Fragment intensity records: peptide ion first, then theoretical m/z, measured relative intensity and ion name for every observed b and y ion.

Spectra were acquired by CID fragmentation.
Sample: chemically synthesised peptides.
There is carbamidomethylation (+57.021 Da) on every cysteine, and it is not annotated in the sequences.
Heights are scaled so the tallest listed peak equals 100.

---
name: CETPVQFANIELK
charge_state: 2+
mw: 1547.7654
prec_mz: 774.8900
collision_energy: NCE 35
ms2:
  - mz: 260.197
    intensity: 3
    ann: "y2"
  - mz: 290.081
    intensity: 16
    ann: "b2"
  - mz: 389.239
    intensity: 8
    ann: "y3"
  - mz: 391.128
    intensity: 37
    ann: "b3"
  - mz: 481.769
    intensity: 1
    ann: "y8^2"
  - mz: 488.181
    intensity: 1
    ann: "b4"
  - mz: 502.324
    intensity: 5
    ann: "y4"
  - mz: 531.303
    intensity: 1
    ann: "y9^2"
  - mz: 579.830
    intensity: 13
    ann: "y10^2"
  - mz: 587.249
    intensity: 7
    ann: "b5"
  - mz: 616.366
    intensity: 12
    ann: "y5"
  - mz: 630.353
    intensity: 29
    ann: "y11^2"
  - mz: 687.404
    intensity: 19
    ann: "y6"
  - mz: 694.875
    intensity: 1
    ann: "y12^2"
  - mz: 715.308
    intensity: 8
    ann: "b6"
  - mz: 834.472
    intensity: 26
    ann: "y7"
  - mz: 862.376
    intensity: 7
    ann: "b7"
  - mz: 933.413
    intensity: 5
    ann: "b8"
  - mz: 962.531
    intensity: 22
    ann: "y8"
  - mz: 1047.456
    intensity: 3
    ann: "b9"
  - mz: 1061.599
    intensity: 5
    ann: "y9"
  - mz: 1158.652
    intensity: 100
    ann: "y10"
  - mz: 1160.541
    intensity: 14
    ann: "b10"
  - mz: 1259.699
    intensity: 26
    ann: "y11"
  - mz: 1289.583
    intensity: 5
    ann: "b11"
  - mz: 1388.742
    intensity: 1
    ann: "y12"
  - mz: 1402.667
    intensity: 5
    ann: "b12"

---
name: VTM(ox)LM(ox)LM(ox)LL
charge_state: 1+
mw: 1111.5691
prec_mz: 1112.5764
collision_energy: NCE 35
ms2:
  - mz: 348.159
    intensity: 1
    ann: "b3"
  - mz: 461.243
    intensity: 1
    ann: "b4"
  - mz: 505.305
    intensity: 1
    ann: "y4"
  - mz: 608.278
    intensity: 11
    ann: "b5"
  - mz: 652.341
    intensity: 7
    ann: "y5"
  - mz: 721.362
    intensity: 22
    ann: "b6"
  - mz: 765.425
    intensity: 5
    ann: "y6"
  - mz: 868.398
    intensity: 45
    ann: "b7"
  - mz: 912.460
    intensity: 9
    ann: "y7"
  - mz: 981.482
    intensity: 100
    ann: "b8"
  - mz: 1013.508
    intensity: 1
    ann: "y8"

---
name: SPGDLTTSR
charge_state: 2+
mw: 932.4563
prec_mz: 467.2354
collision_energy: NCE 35
ms2:
  - mz: 175.119
    intensity: 4
    ann: "y1"
  - mz: 185.092
    intensity: 13
    ann: "b2"
  - mz: 232.627
    intensity: 1
    ann: "y4^2"
  - mz: 242.114
    intensity: 6
    ann: "b3"
  - mz: 262.151
    intensity: 5
    ann: "y2"
  - mz: 289.169
    intensity: 1
    ann: "y5^2"
  - mz: 357.140
    intensity: 26
    ann: "b4"
  - mz: 363.199
    intensity: 18
    ann: "y3"
  - mz: 375.193
    intensity: 1
    ann: "y7^2"
  - mz: 423.719
    intensity: 100
    ann: "y8^2"
  - mz: 464.246
    intensity: 1
    ann: "y4"
  - mz: 470.225
    intensity: 5
    ann: "b5"
  - mz: 571.272
    intensity: 3
    ann: "b6"
  - mz: 577.330
    intensity: 38
    ann: "y5"
  - mz: 672.320
    intensity: 1
    ann: "b7"
  - mz: 692.357
    intensity: 18
    ann: "y6"
  - mz: 749.379
    intensity: 59
    ann: "y7"
  - mz: 759.352
    intensity: 1
    ann: "b8"
  - mz: 846.432
    intensity: 3
    ann: "y8"

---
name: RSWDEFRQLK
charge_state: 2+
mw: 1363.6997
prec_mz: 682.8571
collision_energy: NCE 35
ms2:
  - mz: 244.140
    intensity: 1
    ann: "b2"
  - mz: 260.197
    intensity: 1
    ann: "y2"
  - mz: 346.216
    intensity: 1
    ann: "y5^2"
  - mz: 388.255
    intensity: 3
    ann: "y3"
  - mz: 410.737
    intensity: 1
    ann: "y6^2"
  - mz: 411.182
    intensity: 1
    ann: "b6^2"
  - mz: 430.220
    intensity: 2
    ann: "b3"
  - mz: 468.251
    intensity: 1
    ann: "y7^2"
  - mz: 489.233
    intensity: 11
    ann: "b7^2"
  - mz: 544.357
    intensity: 3
    ann: "y4"
  - mz: 545.247
    intensity: 75
    ann: "b4"
  - mz: 553.262
    intensity: 12
    ann: "b8^2"
  - mz: 561.291
    intensity: 2
    ann: "y8^2"
  - mz: 604.807
    intensity: 3
    ann: "y9^2"
  - mz: 674.289
    intensity: 100
    ann: "b5"
  - mz: 691.425
    intensity: 16
    ann: "y5"
  - mz: 820.468
    intensity: 56
    ann: "y6"
  - mz: 821.358
    intensity: 23
    ann: "b6"
  - mz: 935.495
    intensity: 6
    ann: "y7"
  - mz: 977.459
    intensity: 4
    ann: "b7"
  - mz: 1105.517
    intensity: 1
    ann: "b8"
  - mz: 1121.574
    intensity: 2
    ann: "y8"
  - mz: 1208.606
    intensity: 4
    ann: "y9"
  - mz: 1218.601
    intensity: 1
    ann: "b9"

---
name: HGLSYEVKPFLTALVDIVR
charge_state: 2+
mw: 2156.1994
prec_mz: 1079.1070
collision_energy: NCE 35
ms2:
  - mz: 308.172
    intensity: 1
    ann: "b3"
  - mz: 387.271
    intensity: 4
    ann: "y3"
  - mz: 395.204
    intensity: 1
    ann: "b4"
  - mz: 502.298
    intensity: 1
    ann: "y4"
  - mz: 558.267
    intensity: 3
    ann: "b5"
  - mz: 573.848
    intensity: 1
    ann: "y10^2"
  - mz: 579.801
    intensity: 1
    ann: "b10^2"
  - mz: 601.367
    intensity: 1
    ann: "y5"
  - mz: 622.374
    intensity: 1
    ann: "y11^2"
  - mz: 686.422
    intensity: 2
    ann: "y12^2"
  - mz: 686.867
    intensity: 2
    ann: "b12^2"
  - mz: 687.310
    intensity: 13
    ann: "b6"
  - mz: 714.451
    intensity: 1
    ann: "y6"
  - mz: 722.385
    intensity: 1
    ann: "b13^2"
  - mz: 735.956
    intensity: 1
    ann: "y13^2"
  - mz: 778.927
    intensity: 1
    ann: "b14^2"
  - mz: 785.488
    intensity: 2
    ann: "y7"
  - mz: 786.378
    intensity: 27
    ann: "b7"
  - mz: 828.461
    intensity: 1
    ann: "b15^2"
  - mz: 882.009
    intensity: 2
    ann: "y15^2"
  - mz: 886.536
    intensity: 7
    ann: "y8"
  - mz: 914.473
    intensity: 30
    ann: "b8"
  - mz: 925.525
    intensity: 3
    ann: "y16^2"
  - mz: 942.517
    intensity: 1
    ann: "b17^2"
  - mz: 982.067
    intensity: 8
    ann: "y17^2"
  - mz: 992.051
    intensity: 1
    ann: "b18^2"
  - mz: 999.620
    intensity: 4
    ann: "y9"
  - mz: 1010.578
    intensity: 16
    ann: "y18^2"
  - mz: 1011.526
    intensity: 5
    ann: "b9"
  - mz: 1146.688
    intensity: 2
    ann: "y10"
  - mz: 1158.594
    intensity: 2
    ann: "b10"
  - mz: 1243.741
    intensity: 100
    ann: "y11"
  - mz: 1271.678
    intensity: 3
    ann: "b11"
  - mz: 1371.836
    intensity: 32
    ann: "y12"
  - mz: 1372.726
    intensity: 3
    ann: "b12"
  - mz: 1443.763
    intensity: 1
    ann: "b13"
  - mz: 1470.904
    intensity: 17
    ann: "y13"
  - mz: 1556.847
    intensity: 3
    ann: "b14"
  - mz: 1599.947
    intensity: 8
    ann: "y14"
  - mz: 1655.916
    intensity: 2
    ann: "b15"
  - mz: 1763.010
    intensity: 6
    ann: "y15"
  - mz: 1770.943
    intensity: 6
    ann: "b16"
  - mz: 1850.042
    intensity: 6
    ann: "y16"
  - mz: 1884.027
    intensity: 1
    ann: "b17"
  - mz: 1963.126
    intensity: 1
    ann: "y17"
  - mz: 1983.095
    intensity: 5
    ann: "b18"

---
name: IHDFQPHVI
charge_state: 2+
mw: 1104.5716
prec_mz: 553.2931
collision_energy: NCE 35
ms2:
  - mz: 231.170
    intensity: 3
    ann: "y2"
  - mz: 233.145
    intensity: 1
    ann: "y4^2"
  - mz: 251.150
    intensity: 40
    ann: "b2"
  - mz: 257.126
    intensity: 1
    ann: "b4^2"
  - mz: 297.174
    intensity: 1
    ann: "y5^2"
  - mz: 321.156
    intensity: 1
    ann: "b5^2"
  - mz: 366.177
    intensity: 14
    ann: "b3"
  - mz: 368.229
    intensity: 3
    ann: "y3"
  - mz: 428.222
    intensity: 2
    ann: "y7^2"
  - mz: 438.212
    intensity: 94
    ann: "b7^2"
  - mz: 465.282
    intensity: 32
    ann: "y4"
  - mz: 487.746
    intensity: 100
    ann: "b8^2"
  - mz: 496.751
    intensity: 78
    ann: "y8^2"
  - mz: 513.246
    intensity: 5
    ann: "b4"
  - mz: 593.341
    intensity: 3
    ann: "y5"
  - mz: 641.304
    intensity: 26
    ann: "b5"
  - mz: 738.357
    intensity: 2
    ann: "b6"
  - mz: 740.409
    intensity: 13
    ann: "y6"
  - mz: 855.436
    intensity: 62
    ann: "y7"
  - mz: 875.416
    intensity: 9
    ann: "b7"
  - mz: 974.484
    intensity: 1
    ann: "b8"
  - mz: 992.495
    intensity: 1
    ann: "y8"

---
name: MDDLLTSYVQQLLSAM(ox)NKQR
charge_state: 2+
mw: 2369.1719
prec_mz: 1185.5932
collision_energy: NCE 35
ms2:
  - mz: 362.102
    intensity: 6
    ann: "b3"
  - mz: 431.272
    intensity: 7
    ann: "y3"
  - mz: 475.186
    intensity: 5
    ann: "b4"
  - mz: 545.315
    intensity: 17
    ann: "y4"
  - mz: 588.270
    intensity: 6
    ann: "b5"
  - mz: 689.317
    intensity: 7
    ann: "b6"
  - mz: 692.351
    intensity: 22
    ann: "y5"
  - mz: 716.390
    intensity: 4
    ann: "y12^2"
  - mz: 763.388
    intensity: 29
    ann: "y6"
  - mz: 776.349
    intensity: 6
    ann: "b7"
  - mz: 797.922
    intensity: 9
    ann: "y13^2"
  - mz: 841.438
    intensity: 12
    ann: "y14^2"
  - mz: 850.420
    intensity: 100
    ann: "y7"
  - mz: 891.962
    intensity: 22
    ann: "y15^2"
  - mz: 939.413
    intensity: 14
    ann: "b8"
  - mz: 948.504
    intensity: 18
    ann: "y16^2"
  - mz: 963.504
    intensity: 66
    ann: "y8"
  - mz: 1005.046
    intensity: 74
    ann: "y17^2"
  - mz: 1034.508
    intensity: 5
    ann: "b18^2"
  - mz: 1038.481
    intensity: 21
    ann: "b9"
  - mz: 1076.588
    intensity: 54
    ann: "y9"
  - mz: 1204.647
    intensity: 34
    ann: "y10"
  - mz: 1294.598
    intensity: 17
    ann: "b11"
  - mz: 1332.705
    intensity: 80
    ann: "y11"
  - mz: 1407.682
    intensity: 29
    ann: "b12"
  - mz: 1431.774
    intensity: 49
    ann: "y12"
  - mz: 1520.766
    intensity: 13
    ann: "b13"
  - mz: 1594.837
    intensity: 27
    ann: "y13"
  - mz: 1607.799
    intensity: 5
    ann: "b14"
  - mz: 1678.836
    intensity: 3
    ann: "b15"
  - mz: 1681.869
    intensity: 30
    ann: "y14"
  - mz: 1782.917
    intensity: 27
    ann: "y15"
  - mz: 1896.001
    intensity: 2
    ann: "y16"

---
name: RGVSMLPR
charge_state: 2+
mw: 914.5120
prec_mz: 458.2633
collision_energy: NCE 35
ms2:
  - mz: 175.119
    intensity: 21
    ann: "y1"
  - mz: 214.130
    intensity: 1
    ann: "b2"
  - mz: 266.139
    intensity: 1
    ann: "b5^2"
  - mz: 272.172
    intensity: 14
    ann: "y2"
  - mz: 302.168
    intensity: 1
    ann: "y5^2"
  - mz: 313.198
    intensity: 2
    ann: "b3"
  - mz: 351.702
    intensity: 1
    ann: "y6^2"
  - mz: 371.207
    intensity: 2
    ann: "b7^2"
  - mz: 380.213
    intensity: 1
    ann: "y7^2"
  - mz: 385.256
    intensity: 7
    ann: "y3"
  - mz: 400.230
    intensity: 3
    ann: "b4"
  - mz: 516.296
    intensity: 7
    ann: "y4"
  - mz: 531.271
    intensity: 19
    ann: "b5"
  - mz: 603.328
    intensity: 19
    ann: "y5"
  - mz: 644.355
    intensity: 100
    ann: "b6"
  - mz: 702.397
    intensity: 11
    ann: "y6"
  - mz: 741.408
    intensity: 20
    ann: "b7"
  - mz: 759.418
    intensity: 62
    ann: "y7"

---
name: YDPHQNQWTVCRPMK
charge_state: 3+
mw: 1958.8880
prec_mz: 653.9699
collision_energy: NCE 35
ms2:
  - mz: 257.108
    intensity: 1
    ann: "b4^2"
  - mz: 266.157
    intensity: 2
    ann: "y4^2"
  - mz: 278.153
    intensity: 2
    ann: "y2"
  - mz: 279.098
    intensity: 6
    ann: "b2"
  - mz: 321.138
    intensity: 2
    ann: "b5^2"
  - mz: 346.173
    intensity: 1
    ann: "y5^2"
  - mz: 375.206
    intensity: 4
    ann: "y3"
  - mz: 376.150
    intensity: 1
    ann: "b3"
  - mz: 378.159
    intensity: 2
    ann: "b6^2"
  - mz: 442.188
    intensity: 1
    ann: "b7^2"
  - mz: 446.231
    intensity: 6
    ann: "y7^2"
  - mz: 513.209
    intensity: 6
    ann: "b4"
  - mz: 531.307
    intensity: 8
    ann: "y4"
  - mz: 535.228
    intensity: 6
    ann: "b8^2"
  - mz: 539.270
    intensity: 9
    ann: "y8^2"
  - mz: 603.300
    intensity: 11
    ann: "y9^2"
  - mz: 635.286
    intensity: 1
    ann: "b10^2"
  - mz: 660.321
    intensity: 5
    ann: "y10^2"
  - mz: 691.338
    intensity: 12
    ann: "y5"
  - mz: 724.350
    intensity: 42
    ann: "y11^2"
  - mz: 755.311
    intensity: 2
    ann: "b6"
  - mz: 790.406
    intensity: 9
    ann: "y6"
  - mz: 792.880
    intensity: 23
    ann: "y12^2"
  - mz: 793.352
    intensity: 23
    ann: "b12^2"
  - mz: 841.406
    intensity: 100
    ann: "y13^2"
  - mz: 841.878
    intensity: 100
    ann: "b13^2"
  - mz: 883.369
    intensity: 3
    ann: "b7"
  - mz: 891.454
    intensity: 13
    ann: "y7"
  - mz: 898.920
    intensity: 2
    ann: "y14^2"
  - mz: 907.398
    intensity: 10
    ann: "b14^2"
  - mz: 1069.449
    intensity: 1
    ann: "b8"
  - mz: 1077.533
    intensity: 5
    ann: "y8"
  - mz: 1170.496
    intensity: 1
    ann: "b9"
  - mz: 1269.565
    intensity: 1
    ann: "b10"
  - mz: 1447.693
    intensity: 1
    ann: "y11"

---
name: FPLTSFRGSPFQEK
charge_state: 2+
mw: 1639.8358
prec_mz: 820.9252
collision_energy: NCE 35
ms2:
  - mz: 245.128
    intensity: 4
    ann: "b2"
  - mz: 276.155
    intensity: 6
    ann: "y2"
  - mz: 358.213
    intensity: 4
    ann: "b3"
  - mz: 404.214
    intensity: 6
    ann: "y3"
  - mz: 425.235
    intensity: 1
    ann: "b7^2"
  - mz: 453.745
    intensity: 1
    ann: "b8^2"
  - mz: 459.260
    intensity: 5
    ann: "b4"
  - mz: 497.261
    intensity: 1
    ann: "b9^2"
  - mz: 545.788
    intensity: 2
    ann: "b10^2"
  - mz: 546.292
    intensity: 3
    ann: "b5"
  - mz: 548.283
    intensity: 2
    ann: "y9^2"
  - mz: 551.282
    intensity: 4
    ann: "y4"
  - mz: 591.799
    intensity: 2
    ann: "y10^2"
  - mz: 619.322
    intensity: 3
    ann: "b11^2"
  - mz: 642.323
    intensity: 20
    ann: "y11^2"
  - mz: 648.335
    intensity: 46
    ann: "y5"
  - mz: 683.351
    intensity: 14
    ann: "b12^2"
  - mz: 693.361
    intensity: 3
    ann: "b6"
  - mz: 698.865
    intensity: 22
    ann: "y12^2"
  - mz: 735.367
    intensity: 6
    ann: "y6"
  - mz: 747.391
    intensity: 100
    ann: "y13^2"
  - mz: 747.872
    intensity: 100
    ann: "b13^2"
  - mz: 792.389
    intensity: 19
    ann: "y7"
  - mz: 849.462
    intensity: 18
    ann: "b7"
  - mz: 906.483
    intensity: 5
    ann: "b8"
  - mz: 948.490
    intensity: 8
    ann: "y8"
  - mz: 993.515
    intensity: 65
    ann: "b9"
  - mz: 1090.568
    intensity: 4
    ann: "b10"
  - mz: 1095.558
    intensity: 12
    ann: "y9"
  - mz: 1182.590
    intensity: 23
    ann: "y10"
  - mz: 1237.636
    intensity: 27
    ann: "b11"
  - mz: 1283.638
    intensity: 28
    ann: "y11"
  - mz: 1365.695
    intensity: 27
    ann: "b12"
  - mz: 1396.722
    intensity: 14
    ann: "y12"
  - mz: 1493.775
    intensity: 1
    ann: "y13"
  - mz: 1494.738
    intensity: 18
    ann: "b13"

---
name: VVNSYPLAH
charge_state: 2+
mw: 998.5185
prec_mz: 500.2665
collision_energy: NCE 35
ms2:
  - mz: 156.077
    intensity: 11
    ann: "y1"
  - mz: 199.144
    intensity: 30
    ann: "b2"
  - mz: 219.129
    intensity: 1
    ann: "y4^2"
  - mz: 227.114
    intensity: 1
    ann: "y2"
  - mz: 313.187
    intensity: 11
    ann: "b3"
  - mz: 340.198
    intensity: 1
    ann: "y3"
  - mz: 344.177
    intensity: 1
    ann: "y6^2"
  - mz: 400.219
    intensity: 11
    ann: "b4"
  - mz: 401.198
    intensity: 25
    ann: "y7^2"
  - mz: 437.251
    intensity: 55
    ann: "y4"
  - mz: 450.732
    intensity: 8
    ann: "y8^2"
  - mz: 563.282
    intensity: 22
    ann: "b5"
  - mz: 600.314
    intensity: 21
    ann: "y5"
  - mz: 660.335
    intensity: 1
    ann: "b6"
  - mz: 687.346
    intensity: 21
    ann: "y6"
  - mz: 773.419
    intensity: 1
    ann: "b7"
  - mz: 801.389
    intensity: 100
    ann: "y7"
  - mz: 844.456
    intensity: 14
    ann: "b8"
  - mz: 900.457
    intensity: 1
    ann: "y8"

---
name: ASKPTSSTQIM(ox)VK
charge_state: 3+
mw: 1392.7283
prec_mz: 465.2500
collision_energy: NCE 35
ms2:
  - mz: 147.113
    intensity: 4
    ann: "y1"
  - mz: 159.076
    intensity: 5
    ann: "b2"
  - mz: 197.112
    intensity: 1
    ann: "y3^2"
  - mz: 243.140
    intensity: 1
    ann: "b5^2"
  - mz: 246.181
    intensity: 8
    ann: "y2"
  - mz: 253.654
    intensity: 4
    ann: "y4^2"
  - mz: 287.171
    intensity: 11
    ann: "b3"
  - mz: 317.683
    intensity: 13
    ann: "y5^2"
  - mz: 330.172
    intensity: 5
    ann: "b7^2"
  - mz: 368.207
    intensity: 30
    ann: "y6^2"
  - mz: 380.695
    intensity: 28
    ann: "b8^2"
  - mz: 384.224
    intensity: 1
    ann: "b4"
  - mz: 393.217
    intensity: 49
    ann: "y3"
  - mz: 411.723
    intensity: 14
    ann: "y7^2"
  - mz: 444.725
    intensity: 58
    ann: "b9^2"
  - mz: 485.272
    intensity: 5
    ann: "b5"
  - mz: 501.267
    intensity: 24
    ann: "b10^2"
  - mz: 506.301
    intensity: 100
    ann: "y4"
  - mz: 554.289
    intensity: 16
    ann: "y10^2"
  - mz: 572.304
    intensity: 18
    ann: "b6"
  - mz: 574.784
    intensity: 8
    ann: "b11^2"
  - mz: 618.337
    intensity: 30
    ann: "y11^2"
  - mz: 624.319
    intensity: 23
    ann: "b12^2"
  - mz: 634.359
    intensity: 84
    ann: "y5"
  - mz: 659.336
    intensity: 20
    ann: "b7"
  - mz: 661.853
    intensity: 9
    ann: "y12^2"
  - mz: 735.407
    intensity: 14
    ann: "y6"
  - mz: 760.384
    intensity: 15
    ann: "b8"
  - mz: 822.439
    intensity: 2
    ann: "y7"
  - mz: 888.442
    intensity: 4
    ann: "b9"
  - mz: 909.471
    intensity: 1
    ann: "y8"
  - mz: 1001.526
    intensity: 1
    ann: "b10"
  - mz: 1010.519
    intensity: 1
    ann: "y9"
  - mz: 1107.571
    intensity: 1
    ann: "y10"

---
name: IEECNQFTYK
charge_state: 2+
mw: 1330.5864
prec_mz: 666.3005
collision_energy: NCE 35
ms2:
  - mz: 243.134
    intensity: 29
    ann: "b2"
  - mz: 310.176
    intensity: 20
    ann: "y2"
  - mz: 343.679
    intensity: 1
    ann: "y5^2"
  - mz: 372.177
    intensity: 10
    ann: "b3"
  - mz: 411.224
    intensity: 29
    ann: "y3"
  - mz: 480.716
    intensity: 2
    ann: "y7^2"
  - mz: 532.207
    intensity: 7
    ann: "b4"
  - mz: 545.237
    intensity: 36
    ann: "y8^2"
  - mz: 558.292
    intensity: 32
    ann: "y4"
  - mz: 609.758
    intensity: 13
    ann: "y9^2"
  - mz: 646.250
    intensity: 6
    ann: "b5"
  - mz: 686.351
    intensity: 12
    ann: "y5"
  - mz: 774.309
    intensity: 9
    ann: "b6"
  - mz: 800.394
    intensity: 29
    ann: "y6"
  - mz: 921.377
    intensity: 11
    ann: "b7"
  - mz: 960.424
    intensity: 41
    ann: "y7"
  - mz: 1022.425
    intensity: 9
    ann: "b8"
  - mz: 1089.467
    intensity: 100
    ann: "y8"
  - mz: 1185.488
    intensity: 11
    ann: "b9"
  - mz: 1218.510
    intensity: 7
    ann: "y9"